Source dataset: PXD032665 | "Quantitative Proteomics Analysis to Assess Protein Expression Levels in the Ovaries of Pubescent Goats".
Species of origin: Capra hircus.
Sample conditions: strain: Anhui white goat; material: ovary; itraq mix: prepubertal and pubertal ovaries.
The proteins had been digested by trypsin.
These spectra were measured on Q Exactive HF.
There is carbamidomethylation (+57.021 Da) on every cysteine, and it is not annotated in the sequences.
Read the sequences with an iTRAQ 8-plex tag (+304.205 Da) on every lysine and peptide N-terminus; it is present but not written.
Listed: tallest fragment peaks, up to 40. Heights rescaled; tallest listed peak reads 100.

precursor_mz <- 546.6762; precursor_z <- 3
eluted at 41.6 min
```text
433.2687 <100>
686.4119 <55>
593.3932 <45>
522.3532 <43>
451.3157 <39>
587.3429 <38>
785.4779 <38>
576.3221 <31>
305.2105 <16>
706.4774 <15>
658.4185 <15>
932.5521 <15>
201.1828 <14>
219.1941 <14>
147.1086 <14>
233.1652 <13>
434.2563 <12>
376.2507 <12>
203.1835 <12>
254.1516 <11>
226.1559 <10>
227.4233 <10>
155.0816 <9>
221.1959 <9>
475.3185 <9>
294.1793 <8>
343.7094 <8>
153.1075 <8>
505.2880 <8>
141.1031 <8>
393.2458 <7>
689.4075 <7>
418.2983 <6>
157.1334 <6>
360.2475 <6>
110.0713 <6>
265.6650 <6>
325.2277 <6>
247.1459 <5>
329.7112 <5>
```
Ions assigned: 451.32: y1 +K; 522.35: y2 +A; 593.39: y3 +A; 706.48: y4 +I; 433.27: b1 +Q; 587.34: b3 +PG; 686.41: b4 +V; 785.48: b5 +V; 932.55: b6 +F; 658.42: a4; 155.08: internal-PG; 305.21: tag ion
Best match: QPGVVFIAAK (firm, 99%)
Mods: only the fixed ones
Molecular formula: C63[13C]14H128N18[15N]2O18
Calculated monoisotopic mass: 1637.0126 Da
Bonds covered: 8 of 9
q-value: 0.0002
Measured neutral mass: 1637.007 Da
Residues the ladder does not order: P2-G3